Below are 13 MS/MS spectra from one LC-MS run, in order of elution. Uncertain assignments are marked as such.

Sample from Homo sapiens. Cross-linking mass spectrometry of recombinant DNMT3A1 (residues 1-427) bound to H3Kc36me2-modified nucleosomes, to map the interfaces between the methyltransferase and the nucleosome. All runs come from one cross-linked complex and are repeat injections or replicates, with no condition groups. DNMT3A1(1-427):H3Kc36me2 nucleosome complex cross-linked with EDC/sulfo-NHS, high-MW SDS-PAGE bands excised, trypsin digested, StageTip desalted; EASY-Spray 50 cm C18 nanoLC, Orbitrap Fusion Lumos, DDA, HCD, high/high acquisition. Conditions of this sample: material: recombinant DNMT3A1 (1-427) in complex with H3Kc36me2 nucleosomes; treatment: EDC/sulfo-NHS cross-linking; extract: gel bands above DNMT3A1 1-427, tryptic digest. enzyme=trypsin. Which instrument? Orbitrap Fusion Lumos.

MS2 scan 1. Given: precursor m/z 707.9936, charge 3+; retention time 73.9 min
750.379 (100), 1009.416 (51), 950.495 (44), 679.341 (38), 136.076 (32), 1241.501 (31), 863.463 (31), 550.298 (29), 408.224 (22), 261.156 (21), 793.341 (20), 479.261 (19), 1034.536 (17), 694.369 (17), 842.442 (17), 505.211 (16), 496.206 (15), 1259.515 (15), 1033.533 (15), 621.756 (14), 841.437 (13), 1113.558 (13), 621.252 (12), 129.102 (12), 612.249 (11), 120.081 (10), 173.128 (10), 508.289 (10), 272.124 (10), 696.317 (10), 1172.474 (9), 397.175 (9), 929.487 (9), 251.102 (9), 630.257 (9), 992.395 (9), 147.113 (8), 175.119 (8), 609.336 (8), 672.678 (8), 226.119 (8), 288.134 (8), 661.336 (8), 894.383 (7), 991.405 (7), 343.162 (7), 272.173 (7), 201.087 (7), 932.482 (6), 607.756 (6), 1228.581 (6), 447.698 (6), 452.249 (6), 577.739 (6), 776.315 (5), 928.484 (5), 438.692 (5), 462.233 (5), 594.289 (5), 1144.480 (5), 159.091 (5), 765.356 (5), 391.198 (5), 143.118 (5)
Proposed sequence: NKHMNAD[-18.0106]TDYSIAEAAFNK
Probability correct: 85%
Other contenders: something else (15%)
Annotated peaks: 120.08 -> imm F, 129.10 -> y1-H2O, 136.08 -> imm Y, 147.11 -> y1, 201.09 -> internal AE, 226.12 -> b2-NH3, 251.10 -> internal YS, 261.16 -> y2, 272.12 -> internal AEA, 343.16 -> internal AEAA, 391.20 -> y3-NH3, 397.18 -> b7++, 408.22 -> y3, 438.69 -> b8-H2O++, 447.70 -> b8++, 462.23 -> y4-NH3, 479.26 -> y4, 496.21 -> b9-H2O++, 505.21 -> b9++, 550.30 -> y5, 577.74 -> b10-H2O++, 621.25 -> b11-H2O++, 621.76 -> b11-H2O++ 13C, 630.26 -> b11++, 661.34 -> y6-H2O, 679.34 -> y6, 750.38 -> y7, 776.32 -> b7-NH3, 793.34 -> b7, 863.46 -> y8, 894.38 -> b8, 932.48 -> y9-H2O, 950.50 -> y9, 991.41 -> b9-H2O, 992.40 -> b9-NH3, 1009.42 -> b9, 1113.56 -> y10, 1144.48 -> a10, 1172.47 -> b10, 1228.58 -> y11, 1241.50 -> b11-H2O, 1259.52 -> b11

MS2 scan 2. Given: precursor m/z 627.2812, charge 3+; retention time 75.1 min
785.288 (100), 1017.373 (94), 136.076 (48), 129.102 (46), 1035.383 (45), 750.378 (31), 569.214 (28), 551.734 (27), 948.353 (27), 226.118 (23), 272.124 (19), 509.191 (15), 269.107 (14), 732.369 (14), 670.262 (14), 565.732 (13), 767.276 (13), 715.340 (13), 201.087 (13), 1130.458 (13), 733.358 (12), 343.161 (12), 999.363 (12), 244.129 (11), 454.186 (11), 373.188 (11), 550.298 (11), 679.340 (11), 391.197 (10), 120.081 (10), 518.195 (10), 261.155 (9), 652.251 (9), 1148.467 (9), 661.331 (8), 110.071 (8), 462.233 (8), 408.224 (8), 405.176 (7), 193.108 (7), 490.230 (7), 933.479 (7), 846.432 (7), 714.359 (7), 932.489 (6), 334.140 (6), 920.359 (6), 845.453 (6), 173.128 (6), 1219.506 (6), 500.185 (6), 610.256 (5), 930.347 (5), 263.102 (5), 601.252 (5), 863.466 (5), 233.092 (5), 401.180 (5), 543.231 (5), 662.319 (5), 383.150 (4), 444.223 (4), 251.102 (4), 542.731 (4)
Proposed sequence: no peptide assigned

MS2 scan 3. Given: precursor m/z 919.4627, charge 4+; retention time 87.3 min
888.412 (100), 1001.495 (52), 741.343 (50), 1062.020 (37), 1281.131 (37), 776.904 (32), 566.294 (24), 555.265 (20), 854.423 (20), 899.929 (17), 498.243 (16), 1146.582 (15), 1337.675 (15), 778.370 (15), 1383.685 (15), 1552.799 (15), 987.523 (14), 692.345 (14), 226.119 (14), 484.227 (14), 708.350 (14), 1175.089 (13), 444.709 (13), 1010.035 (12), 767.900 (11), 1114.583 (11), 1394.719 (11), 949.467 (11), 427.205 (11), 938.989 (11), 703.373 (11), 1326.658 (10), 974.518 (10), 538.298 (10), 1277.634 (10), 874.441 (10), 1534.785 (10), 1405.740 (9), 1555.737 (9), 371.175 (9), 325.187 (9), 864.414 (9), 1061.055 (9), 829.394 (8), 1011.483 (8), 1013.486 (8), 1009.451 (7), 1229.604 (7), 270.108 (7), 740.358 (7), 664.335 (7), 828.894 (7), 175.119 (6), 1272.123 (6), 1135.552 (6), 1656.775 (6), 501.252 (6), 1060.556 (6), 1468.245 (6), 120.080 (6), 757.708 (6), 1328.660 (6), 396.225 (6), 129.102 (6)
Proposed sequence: VTVEHPDKLEEKFPQVAATGDGPDIIFWAH[+57.0215]DR
Probability correct: 40%
Other contenders: VTVEHPDKLEEKFPQVAATGDGPDIIFWAHD[+57.0215]R (35%); something else (25%)
Annotated peaks (top candidate): 120.08 -> imm F, 175.12 -> y1, 226.12 -> internal PQ, 270.11 -> internal DGP, 325.19 -> internal PQV, 371.18 -> y5++, 396.23 -> internal PQVA, 444.71 -> y6++, 484.23 -> y3, 501.25 -> y7++, 538.30 -> a5, 555.27 -> y4, 566.29 -> b5, 692.35 -> y11++, 703.37 -> b12++, 708.35 -> y19+++, 741.34 -> y5, 767.90 -> b13-H2O++, 776.90 -> b13++, 778.37 -> b7, 828.89 -> y14++, 829.39 -> y14++ 13C, 854.42 -> b24+++, 864.41 -> y15++, 888.41 -> y6, 899.93 -> y16++, 938.99 -> b16++, 949.47 -> y17++, 974.52 -> b17++, 1001.50 -> y7, 1010.04 -> b18++, 1013.49 -> y18++, 1060.56 -> b19++, 1061.06 -> b19++ 13C, 1062.02 -> y19++, 1114.58 -> y8, 1135.55 -> y20++, 1146.58 -> b21++, 1175.09 -> b22++, 1229.60 -> y9, 1272.12 -> b24-H2O++, 1277.63 -> b11, 1281.13 -> b24++, 1326.66 -> y10, 1328.66 -> y23++, 1337.68 -> b25++, 1383.69 -> y11, 1405.74 -> b12, 1534.79 -> b13-H2O, 1552.80 -> b13, 1555.74 -> y13, 1656.78 -> y14

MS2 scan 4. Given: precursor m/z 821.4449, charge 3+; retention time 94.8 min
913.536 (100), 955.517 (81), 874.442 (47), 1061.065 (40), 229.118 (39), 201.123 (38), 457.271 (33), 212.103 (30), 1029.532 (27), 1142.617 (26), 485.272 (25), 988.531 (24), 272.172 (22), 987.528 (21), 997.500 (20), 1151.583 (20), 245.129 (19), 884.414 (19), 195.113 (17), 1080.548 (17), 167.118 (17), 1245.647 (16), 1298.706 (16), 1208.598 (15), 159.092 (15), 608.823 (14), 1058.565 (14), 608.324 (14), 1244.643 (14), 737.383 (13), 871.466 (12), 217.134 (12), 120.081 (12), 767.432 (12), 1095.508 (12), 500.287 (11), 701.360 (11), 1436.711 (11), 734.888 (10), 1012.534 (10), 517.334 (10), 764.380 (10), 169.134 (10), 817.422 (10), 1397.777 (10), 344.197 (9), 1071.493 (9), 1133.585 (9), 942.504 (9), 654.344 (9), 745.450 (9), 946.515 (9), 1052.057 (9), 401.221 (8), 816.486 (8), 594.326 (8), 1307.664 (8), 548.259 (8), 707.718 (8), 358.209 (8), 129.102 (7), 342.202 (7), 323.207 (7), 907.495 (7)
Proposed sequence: DLLPNPPKTW[+15.9949]EEIPALDKELK
Probability correct: 45%
Other contenders: DLLPNP[+15.9949]PKTWEEIPALDKELK (10%); DLLPNPP[+15.9949]KTWEEIPALDKELK (10%); something else (35%)
Annotated peaks (top candidate): 129.10 -> y1-H2O, 159.09 -> imm W, 201.12 -> a2, 229.12 -> b2, 323.21 -> internal PPK, 342.20 -> b3, 457.27 -> y8++, 517.33 -> y4, 654.34 -> internal PALDKE, 734.89 -> y12-H2O++, 745.45 -> y6, 816.49 -> y7, 913.54 -> y8, 946.52 -> y16-H2O++, 955.52 -> y16++, 1012.53 -> y17++, 1052.06 -> y18-H2O++, 1061.07 -> y18++, 1307.66 -> b11, 1436.71 -> b12

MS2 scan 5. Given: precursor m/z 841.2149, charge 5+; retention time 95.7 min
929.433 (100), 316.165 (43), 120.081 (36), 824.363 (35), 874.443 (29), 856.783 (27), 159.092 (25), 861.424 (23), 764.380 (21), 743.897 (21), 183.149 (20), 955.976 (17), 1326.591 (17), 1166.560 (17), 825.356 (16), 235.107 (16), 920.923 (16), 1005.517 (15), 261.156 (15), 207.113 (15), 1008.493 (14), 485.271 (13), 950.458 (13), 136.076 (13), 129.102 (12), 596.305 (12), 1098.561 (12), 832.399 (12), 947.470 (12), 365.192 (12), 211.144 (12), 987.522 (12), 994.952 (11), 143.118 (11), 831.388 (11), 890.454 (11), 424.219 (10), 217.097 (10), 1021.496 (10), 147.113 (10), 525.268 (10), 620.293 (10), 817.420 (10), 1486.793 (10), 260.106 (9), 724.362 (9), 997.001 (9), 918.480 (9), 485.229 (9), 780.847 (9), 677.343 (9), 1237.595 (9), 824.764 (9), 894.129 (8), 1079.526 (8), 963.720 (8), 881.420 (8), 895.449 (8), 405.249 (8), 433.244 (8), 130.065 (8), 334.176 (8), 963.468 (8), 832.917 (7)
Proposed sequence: LFPVC[+57.0215]HDSDESDTAKAVEVQNKPM[+15.9949]IEWALGGFQPSGPK with an M+1 precursor
Probability correct: 45%
Other contenders: something else (55%)
Annotated peaks: 120.08 -> imm F, 129.10 -> y1-H2O, 147.11 -> y1, 159.09 -> imm W, 261.16 -> b2, 485.27 -> y5, 596.31 -> y6-NH3, 743.90 -> y14++, 817.42 -> y8, 874.44 -> y9, 987.52 -> y10

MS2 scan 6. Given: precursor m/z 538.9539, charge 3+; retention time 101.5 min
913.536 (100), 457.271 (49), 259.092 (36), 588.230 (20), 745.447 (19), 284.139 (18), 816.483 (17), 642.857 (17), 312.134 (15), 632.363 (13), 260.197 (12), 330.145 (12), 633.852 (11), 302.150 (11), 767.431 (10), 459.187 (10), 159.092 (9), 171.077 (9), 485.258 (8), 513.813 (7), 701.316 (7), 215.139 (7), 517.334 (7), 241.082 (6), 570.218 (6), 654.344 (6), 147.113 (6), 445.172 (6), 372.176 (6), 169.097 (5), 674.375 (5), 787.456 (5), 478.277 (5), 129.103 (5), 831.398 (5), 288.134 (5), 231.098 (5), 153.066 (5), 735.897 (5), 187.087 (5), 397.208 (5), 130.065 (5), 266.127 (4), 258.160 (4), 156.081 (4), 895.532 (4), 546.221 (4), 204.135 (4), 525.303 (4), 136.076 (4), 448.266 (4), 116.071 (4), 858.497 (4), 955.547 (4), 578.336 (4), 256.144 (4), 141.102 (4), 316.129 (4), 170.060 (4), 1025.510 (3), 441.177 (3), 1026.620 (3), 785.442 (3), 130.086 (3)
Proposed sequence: [+42.0106]-TWEEIPALDKELK with an M+1 precursor
Probability correct: 98%
Annotated peaks: 116.07 -> a1, 129.10 -> y1-H2O, 130.09 -> y1-NH3, 141.10 -> internal PA-CO, 147.11 -> y1, 159.09 -> imm W, 169.10 -> internal PA, 231.10 -> internal EE-CO, 241.08 -> internal EE-H2O, 259.09 -> internal EE, 260.20 -> y2, 288.13 -> internal WE-CO, 302.15 -> a2, 312.13 -> b2-H2O, 316.13 -> internal WE, 330.15 -> b2, 372.18 -> internal EEI, 397.21 -> internal PALD, 441.18 -> b3-H2O, 445.17 -> internal WEE, 448.27 -> y8-H2O++, 457.27 -> y8++, 459.19 -> b3, 513.81 -> y9++, 517.33 -> y4, 525.30 -> internal PALDK, 570.22 -> b4-H2O, 578.34 -> y10++, 588.23 -> b4, 632.36 -> y5, 633.85 -> y11-H2O++, 642.86 -> y11++, 654.34 -> internal PALDKE, 701.32 -> b5, 735.90 -> y12++, 745.45 -> y6, 816.48 -> y7, 895.53 -> y8-H2O, 913.54 -> y8, 1026.62 -> y9

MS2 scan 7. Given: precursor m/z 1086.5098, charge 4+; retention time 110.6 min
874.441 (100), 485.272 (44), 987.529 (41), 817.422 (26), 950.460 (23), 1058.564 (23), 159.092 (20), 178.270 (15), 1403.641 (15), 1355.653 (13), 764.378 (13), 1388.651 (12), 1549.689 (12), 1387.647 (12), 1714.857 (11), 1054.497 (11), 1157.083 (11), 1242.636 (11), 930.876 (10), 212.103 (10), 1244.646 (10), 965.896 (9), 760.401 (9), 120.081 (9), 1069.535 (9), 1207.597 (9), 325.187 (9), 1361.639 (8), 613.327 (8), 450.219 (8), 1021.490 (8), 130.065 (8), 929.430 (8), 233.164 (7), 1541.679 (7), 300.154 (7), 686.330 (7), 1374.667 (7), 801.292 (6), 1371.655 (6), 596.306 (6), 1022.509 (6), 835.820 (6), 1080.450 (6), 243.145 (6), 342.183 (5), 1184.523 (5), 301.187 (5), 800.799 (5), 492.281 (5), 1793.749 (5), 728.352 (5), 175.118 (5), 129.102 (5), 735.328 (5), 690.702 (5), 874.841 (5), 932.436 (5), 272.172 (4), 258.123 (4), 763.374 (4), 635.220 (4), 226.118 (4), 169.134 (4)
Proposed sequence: NKHMNADTDYSIAEAAFNK[+42.0106]GETAMTINGPWAWSNIDTSK with an M+1 precursor
Probability correct: 50%
Other contenders: NK[+42.0106]HMNADTDYSIAEAAFNKGETAMTINGPWAWSNIDTSK with an M+1 precursor (5%); something else (45%)
Annotated peaks (top candidate): 120.08 -> imm F, 129.10 -> y1-H2O, 159.09 -> y3-H2O++, 226.12 -> b2-NH3, 243.15 -> b2, 450.22 -> y4, 764.38 -> y7, 932.44 -> y8-H2O, 950.46 -> y8, 1021.49 -> y9, 1022.51 -> y28+++, 1207.60 -> y10, 1361.64 -> y12

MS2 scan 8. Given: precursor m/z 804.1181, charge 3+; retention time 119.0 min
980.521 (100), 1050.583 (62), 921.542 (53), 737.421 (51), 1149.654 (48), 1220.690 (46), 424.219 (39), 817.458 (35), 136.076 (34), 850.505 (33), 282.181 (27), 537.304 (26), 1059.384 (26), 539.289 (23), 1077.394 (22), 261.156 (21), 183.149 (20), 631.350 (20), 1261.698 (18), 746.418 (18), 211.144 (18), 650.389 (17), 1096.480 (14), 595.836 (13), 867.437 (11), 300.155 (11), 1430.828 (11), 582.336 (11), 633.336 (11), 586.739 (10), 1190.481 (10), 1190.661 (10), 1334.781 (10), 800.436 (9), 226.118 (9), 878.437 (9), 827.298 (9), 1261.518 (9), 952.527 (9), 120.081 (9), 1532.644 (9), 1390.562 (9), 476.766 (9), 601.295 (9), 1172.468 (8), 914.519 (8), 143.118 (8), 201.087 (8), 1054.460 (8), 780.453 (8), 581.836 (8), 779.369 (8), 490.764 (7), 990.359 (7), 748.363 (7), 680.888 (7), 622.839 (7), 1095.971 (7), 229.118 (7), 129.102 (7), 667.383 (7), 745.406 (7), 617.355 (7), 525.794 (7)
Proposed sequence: YNGK[+57.0215]LIAYPIAVEALSLIYNK
Probability correct: 60%
Other contenders: [+57.0215]-YNGKLIAYPIAVEALSLIYNK (5%); something else (35%)
Annotated peaks (top candidate): 129.10 -> y1-H2O, 136.08 -> imm Y, 183.15 -> internal PI-CO, 201.09 -> internal EA, 211.14 -> internal PI, 229.12 -> internal VE, 261.16 -> y2, 282.18 -> internal PIA, 300.16 -> internal AVE, 424.22 -> y3, 490.76 -> b8++, 525.79 -> y9++, 537.30 -> y4, 539.29 -> b9++, 595.84 -> b10++, 622.84 -> b11-NH3++, 631.35 -> b11++, 633.34 -> b5, 650.39 -> y5, 680.89 -> b12++, 737.42 -> y6, 745.41 -> b13++, 746.42 -> b6, 800.44 -> b7-NH3, 817.46 -> b7, 850.51 -> y7, 921.54 -> y8, 952.53 -> a8, 980.52 -> b8, 1050.58 -> y9, 1149.65 -> y10, 1190.66 -> b10, 1220.69 -> y11, 1261.70 -> b11, 1430.83 -> y13

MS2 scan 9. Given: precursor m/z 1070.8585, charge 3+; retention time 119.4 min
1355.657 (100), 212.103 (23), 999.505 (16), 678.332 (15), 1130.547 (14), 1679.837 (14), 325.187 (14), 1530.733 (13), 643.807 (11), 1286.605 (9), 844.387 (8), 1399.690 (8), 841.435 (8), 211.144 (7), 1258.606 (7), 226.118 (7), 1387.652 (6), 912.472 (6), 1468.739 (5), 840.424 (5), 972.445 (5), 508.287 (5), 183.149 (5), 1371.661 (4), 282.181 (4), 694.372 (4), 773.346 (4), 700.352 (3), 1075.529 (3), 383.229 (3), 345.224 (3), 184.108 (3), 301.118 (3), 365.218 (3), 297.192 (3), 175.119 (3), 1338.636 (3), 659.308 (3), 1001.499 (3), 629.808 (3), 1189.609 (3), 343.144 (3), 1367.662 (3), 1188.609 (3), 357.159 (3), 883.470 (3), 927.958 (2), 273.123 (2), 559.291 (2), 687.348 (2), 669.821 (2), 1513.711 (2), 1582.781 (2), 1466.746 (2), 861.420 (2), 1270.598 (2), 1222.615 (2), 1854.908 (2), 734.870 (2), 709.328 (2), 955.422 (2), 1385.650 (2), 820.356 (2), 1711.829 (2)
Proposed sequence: [+42.0106]-IAATMENAQKGEIMPNIPQMSAFWYAVR with an M+1 precursor
Probability correct: 99%
Annotated peaks: 175.12 -> y1, 183.15 -> internal IP-CO, 184.11 -> internal PN-CO, 211.14 -> internal IP, 212.10 -> internal PN, 226.12 -> internal PQ, 325.19 -> internal PNI, 343.14 -> internal MPN, 345.22 -> y3, 357.16 -> internal PQM, 508.29 -> y4, 629.81 -> y10++, 643.81 -> b12++, 659.31 -> b6, 669.82 -> y11-NH3++, 678.33 -> y11++, 694.37 -> y5, 700.35 -> b13++, 734.87 -> y12++, 773.35 -> b7, 840.42 -> y14++, 841.44 -> y6, 844.39 -> b8, 912.47 -> y7, 927.96 -> b17++, 955.42 -> b9-NH3, 972.45 -> b9, 999.51 -> y8, 1130.55 -> y9, 1258.61 -> y10, 1286.61 -> b12, 1338.64 -> y11-NH3, 1355.66 -> y11, 1399.69 -> b13, 1468.74 -> y12, 1513.71 -> b14-NH3, 1530.73 -> b14, 1582.78 -> y13, 1679.84 -> y14, 1854.91 -> b17

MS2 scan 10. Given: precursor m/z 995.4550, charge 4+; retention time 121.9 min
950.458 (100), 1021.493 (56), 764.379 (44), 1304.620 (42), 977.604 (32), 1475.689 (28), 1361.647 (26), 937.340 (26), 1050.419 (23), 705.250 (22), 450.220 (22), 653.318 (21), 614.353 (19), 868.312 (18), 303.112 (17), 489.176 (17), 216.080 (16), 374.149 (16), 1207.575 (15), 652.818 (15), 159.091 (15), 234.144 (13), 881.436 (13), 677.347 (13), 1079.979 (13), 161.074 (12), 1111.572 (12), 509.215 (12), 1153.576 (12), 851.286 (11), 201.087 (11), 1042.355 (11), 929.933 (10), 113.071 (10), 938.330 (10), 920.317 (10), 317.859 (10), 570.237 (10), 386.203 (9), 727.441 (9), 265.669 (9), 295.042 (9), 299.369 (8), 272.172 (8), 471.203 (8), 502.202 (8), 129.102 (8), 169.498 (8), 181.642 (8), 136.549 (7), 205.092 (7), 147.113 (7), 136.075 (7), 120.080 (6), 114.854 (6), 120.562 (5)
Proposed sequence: M[+15.9949]NADTDYSIAEAAFNK[+42.0106]GETAMTINGPWAWSNIDTSK
Probability correct: 45%
Other contenders: MNADTDYSIAEAAFNK[+42.0106]GETAM[+15.9949]TINGPWAWSNIDTSK (35%); [+42.0106]-M[+15.9949]NADTDYSIAEAAFNKGETAMTINGPWAWSNIDTSK (10%)
Annotated peaks (top candidate): 120.08 -> imm F, 129.10 -> y1-H2O, 136.08 -> imm Y, 147.11 -> y1, 159.09 -> imm W, 201.09 -> internal AE, 234.14 -> y2, 386.20 -> internal TING, 450.22 -> y4, 652.82 -> y11++, 653.32 -> y11++ 13C, 677.35 -> y6, 764.38 -> y7, 950.46 -> y8, 1021.49 -> y9, 1207.58 -> y10, 1304.62 -> y11, 1361.65 -> y12, 1475.69 -> y13

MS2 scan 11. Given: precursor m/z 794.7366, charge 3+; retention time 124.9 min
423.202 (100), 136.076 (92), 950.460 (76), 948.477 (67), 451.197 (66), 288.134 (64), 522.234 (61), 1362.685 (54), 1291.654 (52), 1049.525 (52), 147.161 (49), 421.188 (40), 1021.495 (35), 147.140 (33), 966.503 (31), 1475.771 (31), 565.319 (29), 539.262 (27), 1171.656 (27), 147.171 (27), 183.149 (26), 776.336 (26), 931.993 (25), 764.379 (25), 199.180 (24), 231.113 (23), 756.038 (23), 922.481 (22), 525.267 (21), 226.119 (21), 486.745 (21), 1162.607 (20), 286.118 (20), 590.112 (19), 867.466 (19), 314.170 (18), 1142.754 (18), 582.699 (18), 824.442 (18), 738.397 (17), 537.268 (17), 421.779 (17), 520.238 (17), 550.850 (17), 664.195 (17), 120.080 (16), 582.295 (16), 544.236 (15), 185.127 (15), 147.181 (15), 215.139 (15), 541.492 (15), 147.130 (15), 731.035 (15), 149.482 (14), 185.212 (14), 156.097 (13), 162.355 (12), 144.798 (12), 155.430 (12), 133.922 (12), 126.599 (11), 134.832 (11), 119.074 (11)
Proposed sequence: [+26.0157]-FGGYAQSGLLAEITPDKAFQDK
Probability correct: 90%
Annotated peaks: 120.08 -> imm F, 136.08 -> imm Y, 185.13 -> internal LA, 215.14 -> internal IT, 231.11 -> b2, 288.13 -> b3, 314.17 -> internal LAE, 423.20 -> a4, 451.20 -> b4, 520.24 -> y4-NH3, 522.23 -> b5, 525.27 -> y9++, 537.27 -> y4, 738.40 -> y13++, 776.34 -> b8-H2O, 922.48 -> y17-NH3++, 948.48 -> y8, 966.50 -> y18++, 1049.53 -> y9, 1162.61 -> y10, 1291.65 -> y11, 1362.69 -> y12, 1475.77 -> y13

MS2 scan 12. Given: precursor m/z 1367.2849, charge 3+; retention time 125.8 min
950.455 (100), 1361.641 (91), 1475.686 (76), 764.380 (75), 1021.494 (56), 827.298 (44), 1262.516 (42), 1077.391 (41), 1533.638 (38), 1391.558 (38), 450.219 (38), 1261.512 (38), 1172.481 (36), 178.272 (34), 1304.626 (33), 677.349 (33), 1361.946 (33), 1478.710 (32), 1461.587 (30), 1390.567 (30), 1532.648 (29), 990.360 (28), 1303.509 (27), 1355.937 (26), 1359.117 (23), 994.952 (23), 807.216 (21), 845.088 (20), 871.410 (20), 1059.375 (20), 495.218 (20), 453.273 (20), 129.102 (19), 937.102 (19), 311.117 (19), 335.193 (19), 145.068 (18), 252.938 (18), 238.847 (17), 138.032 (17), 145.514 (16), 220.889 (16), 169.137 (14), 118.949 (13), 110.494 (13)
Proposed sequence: unassigned

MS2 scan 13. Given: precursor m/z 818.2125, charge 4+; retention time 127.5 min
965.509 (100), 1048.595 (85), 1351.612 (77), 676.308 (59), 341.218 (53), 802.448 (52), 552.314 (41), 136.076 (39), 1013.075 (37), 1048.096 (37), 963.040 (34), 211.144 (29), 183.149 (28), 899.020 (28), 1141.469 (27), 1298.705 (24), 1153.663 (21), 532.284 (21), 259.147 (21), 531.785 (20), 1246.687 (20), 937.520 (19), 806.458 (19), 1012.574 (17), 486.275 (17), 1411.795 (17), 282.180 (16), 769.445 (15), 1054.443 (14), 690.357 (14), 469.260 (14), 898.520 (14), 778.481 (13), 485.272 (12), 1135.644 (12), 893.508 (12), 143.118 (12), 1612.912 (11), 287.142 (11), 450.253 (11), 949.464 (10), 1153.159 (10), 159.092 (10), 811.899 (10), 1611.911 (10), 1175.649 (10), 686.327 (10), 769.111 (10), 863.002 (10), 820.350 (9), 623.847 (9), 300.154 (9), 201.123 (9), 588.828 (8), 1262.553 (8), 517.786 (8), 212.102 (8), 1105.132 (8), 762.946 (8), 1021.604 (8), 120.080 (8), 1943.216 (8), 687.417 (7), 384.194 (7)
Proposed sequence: [+42.0106]-YNGKLIAYPIAVEALSLIYNKDLLPNPPK
Probability correct: 35%
Other contenders: YNGK[+42.0106]LIAYPIAVEALSLIYNKDLLPNPPK (15%); something else (50%)
Annotated peaks (top candidate): 136.08 -> imm Y, 183.15 -> internal PI-CO, 201.12 -> internal LS, 211.14 -> internal PI, 212.10 -> internal PN, 282.18 -> internal PIA, 300.15 -> internal AVE, 341.22 -> y3, 531.79 -> b9++, 532.28 -> b9++ 13C, 552.31 -> y5, 623.85 -> b11++, 762.95 -> y13++, 769.11 -> y21+++, 769.45 -> y21+++ 13C, 778.48 -> y7, 802.45 -> b7, 806.46 -> y14++, 863.00 -> y15++, 893.51 -> y8, 898.52 -> y16++, 899.02 -> y16++ 13C, 937.52 -> a8, 963.04 -> y17++, 965.51 -> b8, 1012.57 -> y18++, 1013.08 -> y18++ 13C, 1021.60 -> y9, 1048.10 -> y19++, 1048.60 -> y19++ 13C, 1135.64 -> y10, 1153.16 -> y21++, 1153.66 -> y21++ 13C, 1175.65 -> b10, 1246.69 -> b11, 1298.71 -> y11, 1411.80 -> y12, 1611.91 -> y14, 1612.91 -> y14 13C